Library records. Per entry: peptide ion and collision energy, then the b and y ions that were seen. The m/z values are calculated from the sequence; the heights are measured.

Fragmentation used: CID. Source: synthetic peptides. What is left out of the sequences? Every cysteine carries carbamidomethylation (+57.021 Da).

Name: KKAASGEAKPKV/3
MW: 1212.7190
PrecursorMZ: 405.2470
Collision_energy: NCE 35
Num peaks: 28
118.09 10 y1
129.10 150 b2++
200.14 20 b4++
257.20 10 b2
272.17 250 b6++
328.23 949 b3
336.69 20 b7++
343.23 120 y3
364.72 60 y7++
372.21 80 b8++
399.27 999 b4
408.23 20 y8++
436.25 40 b9++
443.75 20 y9++
471.33 40 y4
479.27 310 y10++
484.78 70 b10++
486.30 30 b5
542.37 180 y5
543.32 829 b6
548.83 270 b11++
671.41 20 y6
672.37 80 b7
728.43 20 y7
743.40 40 b8
815.46 20 y8
871.50 20 b9
886.50 10 y9

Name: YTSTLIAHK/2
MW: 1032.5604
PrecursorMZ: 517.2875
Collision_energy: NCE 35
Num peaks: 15
265.12 200 b2
284.17 50 y2
355.21 130 y3
385.23 220 y7++
435.76 160 y8++
453.20 10 b4
468.29 190 y4
566.28 30 b5
581.38 140 y5
679.37 20 b6
682.42 160 y6
750.40 10 b7
769.46 999 y7
870.50 110 y8
887.46 90 b8

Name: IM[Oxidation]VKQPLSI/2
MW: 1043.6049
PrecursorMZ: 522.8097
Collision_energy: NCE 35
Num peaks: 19
219.13 440 y2
261.13 350 b2
332.22 20 y3
343.22 10 y6++
357.20 90 b6++
360.20 220 b3
413.75 480 b7++
429.27 320 y4
457.26 999 b8++
466.27 150 y8++
488.29 70 b4
557.33 60 y5
616.35 310 b5
685.42 390 y6
713.40 40 b6
784.49 909 y7
826.49 849 b7
913.52 100 b8
931.53 40 y8

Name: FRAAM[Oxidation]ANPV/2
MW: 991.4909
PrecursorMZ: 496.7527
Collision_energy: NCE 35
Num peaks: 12
215.14 689 y2
304.18 20 b2
329.18 40 y3
389.69 70 b7++
400.22 20 y4
438.21 270 b8++
446.25 20 b4
547.25 10 y5
593.29 30 b5
664.32 50 b6
689.33 30 y7
778.37 999 b7

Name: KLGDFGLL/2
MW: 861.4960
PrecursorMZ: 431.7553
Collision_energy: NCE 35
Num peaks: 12
132.10 170 y1
242.19 50 b2
245.19 30 y2
299.21 10 b3
302.21 20 y3
366.21 120 b7++
414.23 130 b4
449.28 60 y4
561.30 50 b5
618.32 80 b6
621.32 50 y6
731.41 999 b7

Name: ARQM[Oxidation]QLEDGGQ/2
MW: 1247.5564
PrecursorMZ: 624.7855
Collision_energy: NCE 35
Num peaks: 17
228.15 62 b2
261.12 156 y3
376.15 468 y4
503.24 156 b4
505.19 718 y5
523.24 62 b9++
551.75 94 b10++
618.27 250 y6
631.30 94 b5
744.38 999 b6
746.33 219 y7
873.42 749 b7
893.37 62 y8
988.45 406 b8
1021.43 312 y9
1045.47 187 b9
1102.49 406 b10

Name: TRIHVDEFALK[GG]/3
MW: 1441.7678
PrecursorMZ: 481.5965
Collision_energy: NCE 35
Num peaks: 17
254.65 30 b4++
261.16 340 y1
304.19 40 b5++
361.70 100 b6++
374.24 100 y2
426.22 70 b7++
445.28 30 y3
468.25 10 y7++
499.76 230 b8++
508.30 80 b4
535.27 999 b9++
592.35 500 y4
607.37 20 b5
721.39 10 y5
722.39 20 b6
836.41 20 y6
1069.54 30 b9

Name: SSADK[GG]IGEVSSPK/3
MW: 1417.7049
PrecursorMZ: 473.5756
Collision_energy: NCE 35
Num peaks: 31
147.11 70 y1
175.07 140 b2
244.17 70 y2
246.11 40 b3
259.15 70 y5++
302.14 20 b5++
323.67 30 y6++
331.20 190 y3
352.18 270 y7++
358.68 200 b6++
361.14 100 b4
387.19 90 b7++
408.73 100 y8++
418.23 619 y4
451.71 220 b8++
501.25 270 b9++
517.30 559 y5
529.80 110 y9++
544.76 100 b10++
587.31 190 y10++
588.28 140 b11++
603.27 140 b5
622.83 999 y11++
636.81 40 b12++
646.34 250 y6
666.34 80 y12++
703.36 699 y7
716.36 240 b6
773.38 50 b7
816.45 40 y8
902.42 70 b8

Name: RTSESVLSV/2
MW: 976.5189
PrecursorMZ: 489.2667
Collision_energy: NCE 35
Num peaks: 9
205.12 350 y2
318.20 130 y3
387.21 120 b7++
417.27 50 y4
430.73 999 b8++
474.23 30 b4
660.33 220 b6
773.42 609 b7
860.45 170 b8

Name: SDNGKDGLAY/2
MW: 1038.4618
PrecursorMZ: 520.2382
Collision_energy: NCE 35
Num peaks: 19
182.08 649 y1
203.07 180 b2
253.12 350 y2
317.11 30 b3
366.20 10 y3
374.13 40 b4
419.21 659 y8++
423.22 70 y4
429.70 280 b9++
476.72 50 y9++
502.23 380 b5
538.25 60 y5
617.25 30 b6
666.35 70 y6
674.27 10 b7
723.37 230 y7
787.36 450 b8
837.41 420 y8
858.40 999 b9

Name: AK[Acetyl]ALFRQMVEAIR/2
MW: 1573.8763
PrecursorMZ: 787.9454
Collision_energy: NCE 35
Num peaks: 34
242.15 70 b2
288.20 80 y2
313.19 240 b3
359.24 500 y3
359.70 40 y6++
423.73 30 y7++
426.27 60 b4
429.25 40 b7++
488.28 150 y4
494.77 70 b8++
501.78 30 y8++
544.31 230 b9++
573.34 70 b5
575.31 60 y9++
587.35 170 y5
608.83 110 b10++
631.86 90 y10++
644.35 90 b11++
667.37 80 y11++
700.89 60 b12++
718.39 250 y6
729.44 180 b6
752.43 110 y12++
846.45 380 y7
857.50 110 b7
988.54 180 b8
1002.55 40 y8
1087.61 230 b9
1149.62 20 y9
1216.65 999 b10
1262.70 10 y10
1287.69 310 b11
1333.74 10 y11
1400.77 679 b12

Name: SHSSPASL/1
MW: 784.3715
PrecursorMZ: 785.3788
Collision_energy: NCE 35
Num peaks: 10
225.10 140 b2
312.13 120 b3
387.22 809 y4
399.16 519 b4
474.26 450 y5
496.22 60 b5
561.29 240 y6
567.25 519 b6
654.28 999 b7
698.35 80 y7

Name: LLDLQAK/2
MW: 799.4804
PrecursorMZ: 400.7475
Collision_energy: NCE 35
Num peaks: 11
147.11 10 y1
218.15 20 y2
227.18 290 b2
342.20 40 b3
344.21 20 y6++
346.21 20 y3
459.29 50 y4
574.32 999 y5
583.34 10 b5
654.38 20 b6
687.40 90 y6

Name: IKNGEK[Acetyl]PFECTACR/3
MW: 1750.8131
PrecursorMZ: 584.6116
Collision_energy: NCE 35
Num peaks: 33
175.12 20 y1
242.19 40 b2
254.12 10 y4++
334.14 70 y5++
335.15 90 y2
356.23 20 b3
356.70 90 b6++
398.66 50 y6++
405.23 30 b7++
406.19 180 y3
413.25 40 b4
472.19 10 y7++
478.76 110 b8++
507.23 230 y4
520.72 999 y8++
542.29 120 b5
543.28 380 b9++
605.77 160 y9++
623.30 90 b10++
667.27 420 y5
670.29 20 y10++
673.82 90 b11++
709.34 30 b12++
712.40 390 b6
755.82 280 y12++
789.36 40 b13++
796.31 210 y6
809.45 20 b7
819.87 40 y13++
943.38 50 y7
956.52 100 b8
1040.43 100 y8
1085.56 30 b9